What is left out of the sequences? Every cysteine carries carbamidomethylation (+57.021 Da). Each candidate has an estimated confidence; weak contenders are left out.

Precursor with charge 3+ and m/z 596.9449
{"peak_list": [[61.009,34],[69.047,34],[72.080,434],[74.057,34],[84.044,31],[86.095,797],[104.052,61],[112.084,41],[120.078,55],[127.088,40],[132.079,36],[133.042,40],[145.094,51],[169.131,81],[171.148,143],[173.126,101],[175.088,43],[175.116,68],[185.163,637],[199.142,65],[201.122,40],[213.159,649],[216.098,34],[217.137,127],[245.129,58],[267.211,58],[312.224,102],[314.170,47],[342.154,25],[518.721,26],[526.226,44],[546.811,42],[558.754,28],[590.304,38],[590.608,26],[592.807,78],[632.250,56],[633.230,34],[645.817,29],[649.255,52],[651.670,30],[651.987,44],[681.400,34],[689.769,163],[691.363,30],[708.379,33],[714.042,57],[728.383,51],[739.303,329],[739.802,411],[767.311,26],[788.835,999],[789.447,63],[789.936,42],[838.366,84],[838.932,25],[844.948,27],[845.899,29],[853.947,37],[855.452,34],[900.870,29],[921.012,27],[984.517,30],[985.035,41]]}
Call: no confident match
Measured neutral mass: 1787.813 Da

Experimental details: Sample species: Morus alba. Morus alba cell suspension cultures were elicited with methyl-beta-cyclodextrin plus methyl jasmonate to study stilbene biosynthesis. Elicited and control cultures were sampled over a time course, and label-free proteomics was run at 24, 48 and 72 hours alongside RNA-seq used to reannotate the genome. Sample details: material: suspension culture cells; extract: total protein, phenol extraction, tryptic digest. enzyme=trypsin. Fragmentation: CID; instrument: 6550 iFunnel Q-TOF LC/MS.